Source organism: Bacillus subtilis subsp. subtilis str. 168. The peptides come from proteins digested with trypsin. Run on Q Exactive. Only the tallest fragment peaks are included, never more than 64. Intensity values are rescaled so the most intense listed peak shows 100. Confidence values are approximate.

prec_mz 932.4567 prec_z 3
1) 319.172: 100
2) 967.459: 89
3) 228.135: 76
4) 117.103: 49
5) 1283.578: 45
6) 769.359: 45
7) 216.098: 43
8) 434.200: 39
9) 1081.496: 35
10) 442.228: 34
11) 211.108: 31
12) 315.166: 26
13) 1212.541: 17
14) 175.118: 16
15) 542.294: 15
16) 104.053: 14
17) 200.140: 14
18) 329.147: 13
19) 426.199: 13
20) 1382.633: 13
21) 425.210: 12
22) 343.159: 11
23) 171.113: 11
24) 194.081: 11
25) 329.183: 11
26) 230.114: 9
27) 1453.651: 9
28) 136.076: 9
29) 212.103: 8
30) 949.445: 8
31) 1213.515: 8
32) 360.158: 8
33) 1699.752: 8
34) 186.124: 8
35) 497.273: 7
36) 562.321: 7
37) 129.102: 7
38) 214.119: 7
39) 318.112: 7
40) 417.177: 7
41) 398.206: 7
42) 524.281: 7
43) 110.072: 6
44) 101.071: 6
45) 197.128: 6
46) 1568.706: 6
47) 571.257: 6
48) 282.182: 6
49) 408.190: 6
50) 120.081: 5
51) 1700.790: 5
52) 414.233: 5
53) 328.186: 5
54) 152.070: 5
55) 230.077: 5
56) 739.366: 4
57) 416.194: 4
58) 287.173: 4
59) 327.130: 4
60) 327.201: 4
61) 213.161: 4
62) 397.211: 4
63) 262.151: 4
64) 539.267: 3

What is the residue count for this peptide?
It has 26 residues.

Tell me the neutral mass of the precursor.
Subtract 1.00728 from the m/z and multiply the result by 3: 2794.348 Da.

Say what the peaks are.
175.12: y1 +R; 262.15: y2 +S; 319.17: y3 +G; 434.20: y4 +N[+0.9840]; 571.26: y5 +H; 769.36: y7 +PT; 967.46: y9 +PT; 1081.50: y10 +N; 1212.54: y11 +M; 1283.58: y12 +A; 1382.63: y13 +V; 1568.71: y15 +DA; 1699.75: y16 +M; 228.14: b2 +VQ; 329.18: b3 +T; 542.29: b5 +NV; 416.19: y4-H2O; 417.18: y4-NH3; 949.45: y9-H2O; 211.11: b2-NH3; 425.21: b4-H2O; 426.20: b4-NH3; 524.28: b5-H2O; 200.14: a2; 171.11: AV internal; 186.12: NV-CO internal; 212.10: NP internal; 213.16: VL internal; 214.12: NV internal; 216.10: TN internal; 230.08: ND internal; 230.11: QT internal; 315.17: TNV internal; 318.11: MDA internal; 327.20: NVL internal; 328.19: DVI internal; 329.15: NDV internal; 343.16: LND internal; 360.16: IMD internal; 397.21: PTPT internal; 442.23: VLND internal; 101.07: Q immonium; 104.05: M immonium; 110.07: H immonium

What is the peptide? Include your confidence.
* VQTNVLNDVIMDAVAMNPTPTHN[+0.9840]GSR, 0.99

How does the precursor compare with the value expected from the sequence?
Calculation gives m/z 932.4532, hence an error of +3.7 ppm.